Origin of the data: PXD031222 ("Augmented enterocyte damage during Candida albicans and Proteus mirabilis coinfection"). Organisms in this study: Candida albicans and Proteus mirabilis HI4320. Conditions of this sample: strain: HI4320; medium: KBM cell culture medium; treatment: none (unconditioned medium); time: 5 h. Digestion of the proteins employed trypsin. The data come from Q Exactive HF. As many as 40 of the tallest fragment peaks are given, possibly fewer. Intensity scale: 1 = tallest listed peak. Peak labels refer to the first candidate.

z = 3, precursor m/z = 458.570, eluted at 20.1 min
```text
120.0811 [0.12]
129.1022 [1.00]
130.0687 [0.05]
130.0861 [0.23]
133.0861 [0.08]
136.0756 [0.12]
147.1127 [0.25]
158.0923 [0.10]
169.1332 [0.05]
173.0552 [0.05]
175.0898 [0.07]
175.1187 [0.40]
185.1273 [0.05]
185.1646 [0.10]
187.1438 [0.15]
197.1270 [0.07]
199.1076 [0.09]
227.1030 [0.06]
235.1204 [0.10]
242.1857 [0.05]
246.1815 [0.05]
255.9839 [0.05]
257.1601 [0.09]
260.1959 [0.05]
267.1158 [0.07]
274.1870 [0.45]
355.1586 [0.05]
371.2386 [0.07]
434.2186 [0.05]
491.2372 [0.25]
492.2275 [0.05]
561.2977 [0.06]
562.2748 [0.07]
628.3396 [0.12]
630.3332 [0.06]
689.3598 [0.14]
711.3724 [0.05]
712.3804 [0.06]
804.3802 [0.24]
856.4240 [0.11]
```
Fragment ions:
ion	m/z
y1	175.1187
y2	274.1870
y3	434.2186
y4	491.2372
y5	562.2748
b3	371.2386
b6	711.3724
y1-17	158.0923
y2-17	257.1601
b2-18	197.1270
a2	187.1438
Candidate: TLRPENTAGC[Carbamidomethyl]VR (0.99)
PTMs: carbamidomethylation on C10 | Chemical formula: C55H96N20O19S | Monoisotopic mass: 1372.6881 Da | Share of listed intensity explained: 33% | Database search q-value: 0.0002 | Protein's organism: Proteus mirabilis | Precursor neutral mass: 1372.688 Da | Specificity: one end was not made by the enzyme | Order not shown by the fragments: T1-R3, P4-N6